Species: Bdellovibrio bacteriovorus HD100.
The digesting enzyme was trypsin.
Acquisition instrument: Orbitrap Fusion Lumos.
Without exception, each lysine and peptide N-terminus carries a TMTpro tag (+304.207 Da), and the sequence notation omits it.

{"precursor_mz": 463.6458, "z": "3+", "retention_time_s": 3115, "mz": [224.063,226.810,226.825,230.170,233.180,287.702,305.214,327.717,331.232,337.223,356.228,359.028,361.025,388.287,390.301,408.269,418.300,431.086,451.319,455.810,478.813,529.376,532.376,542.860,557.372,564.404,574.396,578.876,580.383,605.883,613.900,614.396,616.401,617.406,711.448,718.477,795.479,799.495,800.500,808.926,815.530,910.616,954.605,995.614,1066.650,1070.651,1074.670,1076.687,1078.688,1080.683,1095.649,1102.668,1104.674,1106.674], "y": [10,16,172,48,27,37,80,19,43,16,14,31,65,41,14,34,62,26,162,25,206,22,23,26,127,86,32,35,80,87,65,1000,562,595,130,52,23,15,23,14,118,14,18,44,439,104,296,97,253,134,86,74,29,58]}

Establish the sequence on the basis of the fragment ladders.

The neutral mass of the precursor (m/z 463.6458, 3+) is 1387.916 Da.

Stepping through the y ions from the C-terminus, beginning from water plus a proton (19.018):
y1 451.319: +432.301 = K(+304.21)
y2 564.404: +113.085 = L/I
y4 718.477: +154.073 = possibly G + P (order not shown)
y5 815.530: +97.053 = P
Going from the last y ion to the whole peptide (MH+): 573.39 = possibly L/I + R, after taking off the terminal +304.21 (order not shown)

The b-ion series, read from the N-terminus, with a start of 1.007 (one proton):
b1 418.300: +417.293 = L/I with the terminal +304.21
b2 574.396: +156.096 = R

Sequence with mass gaps: LRP[154.073]LK. Read L as L or I.

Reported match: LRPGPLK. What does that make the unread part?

154.073 Da is GP, whose residues add up to 154.074.
Its calculated mass is 1387.916 Da, and the precursor gives 1387.916.

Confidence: firm
Explained peaks: y1 451.319 | b4-NH3 711.448 | b2-NH3 557.372 | y5 815.530 | y2 564.404 | cleaved tag 305.214 | b1 418.300 | y4 718.477 | y3++ 331.232 | b2++ 287.702 | y5++ 408.269 | b2 574.396 | b3-NH3++ 327.717 | y6-NH3 954.605 | a1 390.301 | b4-NH3++ 356.228